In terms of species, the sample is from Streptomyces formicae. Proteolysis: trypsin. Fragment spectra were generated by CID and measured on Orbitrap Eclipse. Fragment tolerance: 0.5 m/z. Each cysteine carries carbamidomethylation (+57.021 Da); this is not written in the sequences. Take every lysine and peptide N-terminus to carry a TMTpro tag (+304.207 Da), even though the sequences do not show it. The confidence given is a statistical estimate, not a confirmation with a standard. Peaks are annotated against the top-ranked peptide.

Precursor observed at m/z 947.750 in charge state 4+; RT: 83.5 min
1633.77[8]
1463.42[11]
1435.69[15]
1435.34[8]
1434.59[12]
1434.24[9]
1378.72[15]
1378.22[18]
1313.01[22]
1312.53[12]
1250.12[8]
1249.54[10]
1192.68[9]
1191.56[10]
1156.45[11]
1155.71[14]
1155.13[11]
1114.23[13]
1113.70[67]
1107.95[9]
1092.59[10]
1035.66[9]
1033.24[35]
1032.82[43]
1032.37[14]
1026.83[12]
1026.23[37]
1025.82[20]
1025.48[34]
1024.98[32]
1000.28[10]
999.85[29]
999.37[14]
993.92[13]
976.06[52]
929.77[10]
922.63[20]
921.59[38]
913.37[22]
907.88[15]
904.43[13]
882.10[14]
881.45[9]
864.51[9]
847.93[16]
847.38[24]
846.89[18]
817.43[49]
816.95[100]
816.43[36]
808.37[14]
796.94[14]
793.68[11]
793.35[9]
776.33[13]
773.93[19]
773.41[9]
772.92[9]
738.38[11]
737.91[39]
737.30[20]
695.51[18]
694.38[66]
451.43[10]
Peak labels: y_1 +K = 451.43, y_3 +NE = 694.38, y_4 +V = 793.68, y_5 +A = 864.51, y_6 +G = 921.59, y_11 = 1378.72, b_7 = 1092.59, b_8 +V = 1191.56, b_16^2 = 1025.48, b_18^2 +PY = 1155.13, b_20^2 +TS = 1249.54, b_24^2 = 1434.59, y_6-NH3 = 904.43, a_11 = 1435.69, y_3+i = 695.51, y_6+i = 922.63, b_8+i = 1192.68
ID: YAFADGYVTGNQTSIRPYTSGSLIGAVNEK
Match confidence: 90%
Runners-up: none
Explained intensity: 24% | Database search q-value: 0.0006 | Protein match: Ferric hydroxamate ABC transporter, periplasmic substrate binding protein FhuD (KY5_0692c, A0A291Q1U5) | Measured neutral mass: 3786.971 Da | Order not shown by the fragments: Y1-Y7, T9-R16, P17-Y18, G21-I24, N28-E29